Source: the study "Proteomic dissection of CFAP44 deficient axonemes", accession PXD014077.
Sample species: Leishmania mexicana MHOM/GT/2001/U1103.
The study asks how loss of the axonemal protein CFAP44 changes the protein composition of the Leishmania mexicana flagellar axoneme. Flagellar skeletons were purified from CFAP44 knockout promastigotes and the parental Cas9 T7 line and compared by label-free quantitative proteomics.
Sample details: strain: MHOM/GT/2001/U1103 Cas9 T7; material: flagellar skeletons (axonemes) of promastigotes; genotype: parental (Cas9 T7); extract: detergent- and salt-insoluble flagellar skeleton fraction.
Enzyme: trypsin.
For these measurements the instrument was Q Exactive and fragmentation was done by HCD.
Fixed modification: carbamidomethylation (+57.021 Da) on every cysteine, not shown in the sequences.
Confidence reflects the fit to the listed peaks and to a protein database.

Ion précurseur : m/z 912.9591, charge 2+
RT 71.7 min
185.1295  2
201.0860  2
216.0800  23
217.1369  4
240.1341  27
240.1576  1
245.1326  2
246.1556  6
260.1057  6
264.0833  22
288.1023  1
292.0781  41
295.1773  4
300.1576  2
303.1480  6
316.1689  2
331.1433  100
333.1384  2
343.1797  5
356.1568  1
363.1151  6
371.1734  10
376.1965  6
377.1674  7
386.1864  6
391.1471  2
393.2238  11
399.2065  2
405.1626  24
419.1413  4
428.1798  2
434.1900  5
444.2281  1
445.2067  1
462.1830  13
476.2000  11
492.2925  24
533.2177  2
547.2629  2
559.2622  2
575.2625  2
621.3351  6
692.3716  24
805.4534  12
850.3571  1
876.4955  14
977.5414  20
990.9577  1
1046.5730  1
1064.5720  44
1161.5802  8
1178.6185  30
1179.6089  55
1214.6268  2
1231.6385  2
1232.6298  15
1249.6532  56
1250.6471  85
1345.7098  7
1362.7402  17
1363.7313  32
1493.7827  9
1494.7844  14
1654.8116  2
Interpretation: AVCMIANSTAIAEVFAR isolated at M+1
Chance of being right: 0.90
Calculated monoisotopic mass: 1822.9070 Da | Share of listed intensity explained: 76% | Precursor neutral mass: 1823.904 Da (M+1 peak) | Stretches of unproven order: A1-C3, A16-R17
Peaks accounted for: 185.1295 int(IA) | 201.0860 int(AE) | 217.1369 int(MI-CO) | 245.1326 int(MI) | 246.1556 y2 | 260.1057 int(VC) | 264.0833 int(CM-CO) | 292.0781 int(CM) | 300.1576 int(AEV) | 303.1480 a3 | 316.1689 int(MIA) | 331.1433 b3 | 376.1965 y3-NH3 | 391.1471 int(VCM) | 393.2238 y3 | 405.1626 int(CMI) | 434.1900 a4 | 462.1830 b4 | 476.2000 int(CMIA) | 492.2925 y4 | 575.2625 b5 | 621.3351 y5 | 692.3716 y6 | 805.4534 y7 | 876.4955 y8 | 977.5414 y9 | 1064.5720 y10 | 1161.5802 y11-NH3 | 1178.6185 y11 | 1231.6385 y12-H2O | 1232.6298 y12-NH3 | 1249.6532 y12 | 1250.6471 y12 isotope | 1345.7098 y13-NH3 | 1362.7402 y13 | 1493.7827 y14 | 1494.7844 y14 isotope